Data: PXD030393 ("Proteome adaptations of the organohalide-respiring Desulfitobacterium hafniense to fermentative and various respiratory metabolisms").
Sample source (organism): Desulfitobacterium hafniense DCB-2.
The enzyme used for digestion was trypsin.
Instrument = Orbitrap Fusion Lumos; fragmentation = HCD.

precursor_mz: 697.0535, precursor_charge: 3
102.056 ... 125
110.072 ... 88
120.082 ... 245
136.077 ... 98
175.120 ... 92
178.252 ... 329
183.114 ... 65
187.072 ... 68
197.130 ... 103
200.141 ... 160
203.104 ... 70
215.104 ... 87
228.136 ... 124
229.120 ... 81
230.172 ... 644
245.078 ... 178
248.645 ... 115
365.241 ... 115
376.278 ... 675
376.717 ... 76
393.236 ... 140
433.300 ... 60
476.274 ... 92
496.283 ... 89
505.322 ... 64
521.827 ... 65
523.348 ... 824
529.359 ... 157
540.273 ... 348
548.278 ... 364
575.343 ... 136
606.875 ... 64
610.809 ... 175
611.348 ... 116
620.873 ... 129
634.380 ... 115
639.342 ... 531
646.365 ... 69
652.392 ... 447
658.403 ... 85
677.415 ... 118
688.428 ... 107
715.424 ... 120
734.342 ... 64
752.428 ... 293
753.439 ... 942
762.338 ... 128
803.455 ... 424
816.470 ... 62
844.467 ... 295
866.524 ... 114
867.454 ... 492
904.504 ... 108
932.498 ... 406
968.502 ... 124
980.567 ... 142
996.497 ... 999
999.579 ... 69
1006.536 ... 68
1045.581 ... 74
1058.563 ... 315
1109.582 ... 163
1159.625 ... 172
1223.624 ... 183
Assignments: y1 +K[TMT6plex] at 376.278 | y2 +F at 523.348 | y3 +E at 652.392 | y4 +T at 753.439 | y5 +I at 866.524 | y6 +N at 980.567 | b1 +[TMT6plex]-Y at 393.236 | b2 +M[Oxidation] at 540.273 | b3 +V at 639.342 | b4 +L at 752.428 | b5 +D at 867.454 | b6 +E at 996.497 | b7 +I at 1109.582 | b8 +N at 1223.624 | y3-H2O at 634.380 | b2-CH4SO at 476.274 | b3-CH4SO at 575.343 | b4-CH4SO at 688.428 | b5-CH4SO at 803.455 | b6-CH4SO at 932.498 | b7-CH4SO at 1045.581 | b8-CH4SO at 1159.625 | a1 at 365.241 | a3 at 611.348 | a6 at 968.502 | int. IN-CO at 200.141 | int. IN at 228.136 | int. LD at 229.120 | int. DE at 245.078 | E immonium at 102.056 | F immonium at 120.082 | Y immonium at 136.077 | whole tag at 230.172
Peptide matches:
* [TMT6plex]-YM[Oxidation]VLDEINITEFK[TMT6plex]: confident, 99%
Modified residues: a TMT 6/10/11-plex tag on the N-terminus, oxidation on M2 and a TMT 6/10/11-plex tag on K13; Chemical formula: C90[13C]8H155N17[15N]2O28S; Calculated mass: 2088.1219 Da; Protein match: Band 7 protein (Dhaf_0815, B8FWZ2); Protein positions: 171-183; Protein's organism: Desulfitobacterium hafniense; Observed mass: 2088.139 Da; Termini: one end was not made by the enzyme